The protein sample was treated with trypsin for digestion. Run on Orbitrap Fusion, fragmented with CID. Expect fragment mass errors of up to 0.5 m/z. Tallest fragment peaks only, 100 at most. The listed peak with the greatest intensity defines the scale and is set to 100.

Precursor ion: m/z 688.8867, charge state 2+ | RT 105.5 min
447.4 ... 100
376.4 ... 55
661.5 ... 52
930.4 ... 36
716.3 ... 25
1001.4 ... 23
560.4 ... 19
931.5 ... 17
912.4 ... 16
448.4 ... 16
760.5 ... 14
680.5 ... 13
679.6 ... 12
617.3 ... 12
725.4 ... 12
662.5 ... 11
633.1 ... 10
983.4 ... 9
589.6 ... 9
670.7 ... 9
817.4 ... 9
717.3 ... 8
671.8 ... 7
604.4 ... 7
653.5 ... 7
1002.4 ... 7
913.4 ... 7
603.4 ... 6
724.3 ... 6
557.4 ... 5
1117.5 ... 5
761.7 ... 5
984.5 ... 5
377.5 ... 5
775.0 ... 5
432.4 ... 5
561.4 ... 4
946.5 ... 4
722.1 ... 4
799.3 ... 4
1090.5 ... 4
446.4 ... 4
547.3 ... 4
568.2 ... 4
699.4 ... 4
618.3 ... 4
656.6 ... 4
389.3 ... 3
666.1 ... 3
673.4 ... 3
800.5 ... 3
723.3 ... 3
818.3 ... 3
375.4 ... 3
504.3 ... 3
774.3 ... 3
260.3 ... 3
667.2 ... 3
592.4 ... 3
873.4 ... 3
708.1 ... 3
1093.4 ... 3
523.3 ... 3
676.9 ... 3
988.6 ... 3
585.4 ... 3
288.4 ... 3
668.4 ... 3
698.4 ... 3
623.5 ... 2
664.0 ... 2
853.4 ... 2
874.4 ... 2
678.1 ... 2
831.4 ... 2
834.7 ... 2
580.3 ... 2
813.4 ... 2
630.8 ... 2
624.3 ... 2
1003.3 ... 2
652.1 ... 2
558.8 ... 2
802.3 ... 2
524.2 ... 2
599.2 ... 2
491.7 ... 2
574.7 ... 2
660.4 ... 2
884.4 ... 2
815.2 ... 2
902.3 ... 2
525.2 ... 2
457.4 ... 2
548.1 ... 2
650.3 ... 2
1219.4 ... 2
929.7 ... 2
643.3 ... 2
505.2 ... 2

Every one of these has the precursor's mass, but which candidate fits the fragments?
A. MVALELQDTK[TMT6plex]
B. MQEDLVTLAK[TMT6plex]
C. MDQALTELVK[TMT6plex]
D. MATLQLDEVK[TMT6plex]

Pick B, MQEDLVTLAK[TMT6plex]. Matched b and y ion counts: 4 for A, 17 for B, 12 for C and 5 for D.

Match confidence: almost certain
What each peak is: {"260.3": "b2", "376.4": "y1", "377.5": "y1 M+1", "389.3": "b3", "447.4": "y2", "448.4": "y2 M+1", "504.3": "b4", "560.4": "y3", "561.4": "y3 M+1", "617.3": "b5", "618.3": "b5 M+1", "661.5": "y4", "662.5": "y4 M+1", "698.4": "b6-H2O", "699.4": "b6-NH3", "716.3": "b6", "717.3": "b6 M+1", "760.5": "y5", "799.3": "b7-H2O", "817.4": "b7", "818.3": "b7 M+1", "912.4": "b8-H2O", "930.4": "b8", "931.5": "b8 M+1", "983.4": "b9-H2O", "988.6": "y7", "1001.4": "b9", "1002.4": "b9 M+1"}